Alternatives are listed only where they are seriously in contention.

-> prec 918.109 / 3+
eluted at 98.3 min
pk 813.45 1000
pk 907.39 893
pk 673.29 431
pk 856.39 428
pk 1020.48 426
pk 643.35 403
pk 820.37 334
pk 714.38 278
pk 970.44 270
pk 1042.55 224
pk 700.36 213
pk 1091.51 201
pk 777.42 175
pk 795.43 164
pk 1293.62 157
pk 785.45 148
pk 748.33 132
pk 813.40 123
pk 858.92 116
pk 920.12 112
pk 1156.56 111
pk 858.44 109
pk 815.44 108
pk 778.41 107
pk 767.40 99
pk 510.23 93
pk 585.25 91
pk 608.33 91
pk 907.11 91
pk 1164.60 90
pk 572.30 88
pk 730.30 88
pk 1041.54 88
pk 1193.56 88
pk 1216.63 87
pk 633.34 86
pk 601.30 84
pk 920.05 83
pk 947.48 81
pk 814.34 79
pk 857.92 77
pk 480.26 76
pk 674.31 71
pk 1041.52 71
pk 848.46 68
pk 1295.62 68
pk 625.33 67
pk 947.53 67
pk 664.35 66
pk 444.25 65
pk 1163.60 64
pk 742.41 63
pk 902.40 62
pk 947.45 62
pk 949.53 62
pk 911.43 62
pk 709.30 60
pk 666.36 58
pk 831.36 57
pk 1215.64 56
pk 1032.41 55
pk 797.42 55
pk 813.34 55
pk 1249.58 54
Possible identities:
1. VSTGVQAGIPMPC[+71.0371]FTTALSFYDGYR - confident
Mods: propionamide on C13; Formula: C124H186N30O37S2; Theoretical neutral mass: 2751.3037 Da; Bonds covered: 13 of 24; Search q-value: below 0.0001; Protein: 6-phosphogluconate dehydrogenase, decarboxylating (PGD, P52209); Residues: 410-434; Species: Homo sapiens; Measured neutral mass: 2751.305 Da; Termini: one end was not made by the enzyme
Fragment ions: b5 444.25, y4 510.23, b6 572.30, b7-H2O 625.33, b7 643.35, y5 673.29, b8 700.36, a9 785.45, b9-H2O 795.43, b9 813.45, y6 820.37, y14 2+ 856.39, y7 907.39, y16 2+ 970.44, y8 1020.48, b11 1041.54, y9 1091.51, y11 1293.62, b13-NH3 1295.62

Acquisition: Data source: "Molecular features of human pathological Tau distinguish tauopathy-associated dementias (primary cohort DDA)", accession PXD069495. Sample organism: Homo sapiens. Experimental condition: material: cerebral cortex; clinical group: Alzheimer disease; extract: sarkosyl-insoluble fraction. Digestion was done with trypsin. Measured on timsTOF Pro.